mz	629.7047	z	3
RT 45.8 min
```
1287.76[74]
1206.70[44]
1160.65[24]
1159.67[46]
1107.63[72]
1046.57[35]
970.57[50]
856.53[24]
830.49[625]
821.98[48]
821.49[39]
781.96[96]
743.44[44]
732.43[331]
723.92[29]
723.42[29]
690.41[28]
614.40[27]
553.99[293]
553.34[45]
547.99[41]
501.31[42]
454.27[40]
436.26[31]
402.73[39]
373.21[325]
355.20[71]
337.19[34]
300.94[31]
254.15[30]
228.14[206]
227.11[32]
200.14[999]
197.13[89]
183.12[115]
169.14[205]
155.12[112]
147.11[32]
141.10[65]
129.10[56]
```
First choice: NIPVGTVVHNIELKPEK (0.99)
Modifications: none
Chemical formula: C85H143N23O25
Monoisotopic mass: 1886.0625 Da
Matched intensity: 87%
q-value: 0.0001
Protein: Large ribosomal subunit protein uL2 (rplB, A0A1D2JV97)
Protein positions: 134-150
Order taken from the database: N1-I2, G5-V7, P15-E16
Ion assignments: {"129.10": "y1-18", "147.11": "y1", "169.14": "int. PV-28", "197.13": "int. PV", "200.14": "a2", "227.11": "int. PE", "228.14": "b2", "254.15": "int. PVG", "355.20": "y3-18", "373.21": "y3", "454.27": "int. PVGTV", "501.31": "y4", "553.34": "int. PVGTVV", "553.99": "y15^3+", "614.40": "y5", "723.42": "y13-18^2+", "723.92": "y13-17^2+", "732.43": "y13^2+", "743.44": "y6", "781.96": "y14^2+", "821.49": "y15-18^2+", "821.98": "y15-18^2+ iso1", "830.49": "y15^2+", "856.53": "y7", "970.57": "y8", "1107.63": "y9", "1206.70": "y10", "1287.76": "y11-18"}

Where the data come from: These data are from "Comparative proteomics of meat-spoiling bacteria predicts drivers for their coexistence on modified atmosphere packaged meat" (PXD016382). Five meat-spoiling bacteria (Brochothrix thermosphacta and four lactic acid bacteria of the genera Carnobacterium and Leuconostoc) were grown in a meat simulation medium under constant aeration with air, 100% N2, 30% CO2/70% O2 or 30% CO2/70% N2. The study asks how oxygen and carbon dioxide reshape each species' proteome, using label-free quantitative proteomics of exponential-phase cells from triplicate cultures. Recorded for this sample: material: bacterial cells; medium: meat simulation medium; time: exponential growth phase. Digestion protease: trypsin. These are HCD spectra acquired on Q Exactive HF-X.